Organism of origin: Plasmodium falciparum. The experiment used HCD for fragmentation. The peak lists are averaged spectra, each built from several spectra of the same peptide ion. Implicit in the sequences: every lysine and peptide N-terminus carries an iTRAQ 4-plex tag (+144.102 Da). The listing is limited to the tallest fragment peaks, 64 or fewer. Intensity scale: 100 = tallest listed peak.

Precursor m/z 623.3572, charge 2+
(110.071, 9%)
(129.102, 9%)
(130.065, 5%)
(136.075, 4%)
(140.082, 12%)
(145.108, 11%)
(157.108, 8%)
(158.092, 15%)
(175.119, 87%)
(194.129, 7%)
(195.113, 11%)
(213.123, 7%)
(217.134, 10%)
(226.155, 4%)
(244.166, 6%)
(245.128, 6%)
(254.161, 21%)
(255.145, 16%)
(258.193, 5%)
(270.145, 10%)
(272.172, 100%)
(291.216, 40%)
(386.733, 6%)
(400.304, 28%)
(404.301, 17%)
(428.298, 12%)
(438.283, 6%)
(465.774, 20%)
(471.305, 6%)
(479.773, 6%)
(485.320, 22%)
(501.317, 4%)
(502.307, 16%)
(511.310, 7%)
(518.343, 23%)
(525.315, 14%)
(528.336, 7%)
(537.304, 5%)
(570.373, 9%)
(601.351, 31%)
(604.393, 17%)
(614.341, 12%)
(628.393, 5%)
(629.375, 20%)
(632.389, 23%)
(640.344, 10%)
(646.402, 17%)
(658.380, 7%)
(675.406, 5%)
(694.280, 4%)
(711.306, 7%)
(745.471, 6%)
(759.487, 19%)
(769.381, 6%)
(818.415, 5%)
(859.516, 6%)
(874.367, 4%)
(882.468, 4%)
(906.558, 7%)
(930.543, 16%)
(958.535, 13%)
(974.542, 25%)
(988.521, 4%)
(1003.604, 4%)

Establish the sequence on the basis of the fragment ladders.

The precursor appears at m/z 623.3572 with charge 2+; its neutral mass is 1244.700 Da.

y series, reading in from the C-terminus, initial value water plus a proton (19.018):
y1 175.119: +156.101 = R
y2 272.172: +97.053 = P
y? 818.415: +546.243 = an unassigned stretch
y? 988.521: +170.106 = a gap that could be A + V, or G + L/I
Subtracting the last y ion from MH+: 257.19 = L/I with the terminal +144.10

b series from the N-terminal end, starting value H+ (1.007):
b1 258.193: +257.186 = L/I with the terminal +144.10
b3 428.298: +170.105 = a gap that could be A + V, or G + L/I
b4 485.320: +57.022 = G
b5 632.389: +147.069 = F
b6 745.471: +113.082 = L/I
b7 859.516: +114.045 = N
b8 974.542: +115.026 = D
Subtracting water and the last b ion from MH+: 253.15 = a gap that could be P + R

These singly charged ions give only part of the sequence: L{170.105}GFLNDPR. I and L are not distinguished.

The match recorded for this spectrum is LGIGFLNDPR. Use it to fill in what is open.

170.105: GI, 170.106 by calculation
The whole peptide comes to 1244.700 Da, against 1244.700 measured.

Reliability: high
Interpreted peaks: 272.172 y2 | 175.119 y1 | 400.304 a3 | 974.542 b8 | 632.389 b5 | 485.320 b4 | 254.161 y2-H2O | 604.393 a5 | 255.145 y2-NH3 | 158.092 y1-NH3 | 428.298 b3 | 145.108 tag ion | 157.108 y1-H2O | 859.516 b7 | 745.471 b6 | 818.415 y7 | 258.193 b1 | 988.521 y9